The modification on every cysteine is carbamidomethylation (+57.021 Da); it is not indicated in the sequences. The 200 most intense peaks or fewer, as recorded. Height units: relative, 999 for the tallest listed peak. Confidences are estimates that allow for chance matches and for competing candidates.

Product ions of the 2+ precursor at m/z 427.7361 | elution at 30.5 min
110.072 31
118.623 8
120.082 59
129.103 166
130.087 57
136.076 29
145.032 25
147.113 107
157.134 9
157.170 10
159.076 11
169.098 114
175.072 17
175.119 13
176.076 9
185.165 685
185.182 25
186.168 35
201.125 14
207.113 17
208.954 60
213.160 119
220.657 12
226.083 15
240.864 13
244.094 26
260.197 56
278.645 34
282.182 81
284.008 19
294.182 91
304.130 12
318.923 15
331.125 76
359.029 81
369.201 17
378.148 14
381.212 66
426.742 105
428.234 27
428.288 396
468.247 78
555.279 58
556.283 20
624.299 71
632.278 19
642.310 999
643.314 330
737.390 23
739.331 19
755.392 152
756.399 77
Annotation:
147.113	y1
294.182	y2
381.212	y3
468.247	y4
555.279	y5
642.310	y6
755.392	y7
213.160	b2
129.103	y1-H2O
130.087	y1-NH3
624.299	y6-H2O
737.390	y7-H2O
282.182	b3-H2O
185.165	a2
175.072	internal SS
201.125	internal IS
120.082	imm F
186.168	a2+i
556.283	y5+i
643.314	y6+i
756.399	y7+i
Best match: VISSSSFK
Reliability: confident
Lower-ranked matches: n/a
Cleavages seen: 7 of 7
From protein: COP9 signalosome complex subunit 1 (GPS1, Q13098)
Location: 310-317
Taxon: Homo sapiens
Precursor neutral mass: 853.458 Da
Stretches of unproven order: none

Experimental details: Organism(s): Homo sapiens. The fragmentation method was HCD.